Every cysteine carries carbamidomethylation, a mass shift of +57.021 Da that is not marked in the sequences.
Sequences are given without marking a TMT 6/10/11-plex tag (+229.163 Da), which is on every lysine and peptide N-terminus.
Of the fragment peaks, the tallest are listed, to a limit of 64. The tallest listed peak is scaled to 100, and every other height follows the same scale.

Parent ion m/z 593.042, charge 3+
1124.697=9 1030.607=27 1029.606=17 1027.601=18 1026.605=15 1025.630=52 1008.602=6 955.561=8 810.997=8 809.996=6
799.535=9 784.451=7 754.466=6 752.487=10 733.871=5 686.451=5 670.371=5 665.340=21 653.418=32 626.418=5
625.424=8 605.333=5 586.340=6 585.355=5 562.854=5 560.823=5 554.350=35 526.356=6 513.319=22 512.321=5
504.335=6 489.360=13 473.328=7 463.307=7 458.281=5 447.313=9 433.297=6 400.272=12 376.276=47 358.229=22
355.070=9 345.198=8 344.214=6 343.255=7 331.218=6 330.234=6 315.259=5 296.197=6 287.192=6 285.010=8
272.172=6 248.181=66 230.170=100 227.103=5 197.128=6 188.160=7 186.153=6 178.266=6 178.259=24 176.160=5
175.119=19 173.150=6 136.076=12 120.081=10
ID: GAPVVVPELGKPR
Assignment confidence: 99%
Modifications: only the fixed ones; Theoretical neutral mass: 1776.1027 Da; Matched intensity: 45%; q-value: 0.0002; Measured neutral mass: 1776.104 Da; Residues whose order the peaks leave open: P3-V4, P7-E8, G10-K11
What each peak is:
175.119 → y1
230.170 → whole tag
272.172 → y2
287.192 → b1
296.197 → int PVV
330.234 → a2
358.229 → b2
400.272 → y5++
513.319 → y7++
526.356 → a4
554.350 → b4
562.854 → y8++
625.424 → a5
653.418 → b5
686.451 → y4
752.487 → b6
754.466 → int PELGK
799.535 → y5
1008.602 → y7-NH3
1025.630 → y7
1124.697 → y8

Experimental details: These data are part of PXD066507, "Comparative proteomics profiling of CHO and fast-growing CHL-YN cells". Sample: Cricetulus griseus. The sample: tmt channels: CHO-K1-IgG cells, CHL-YN-IgG cells, lung tissue (triplicates); fraction: 12. The proteins were cleaved with trypsin. Acquisition: HCD on Orbitrap Fusion Lumos.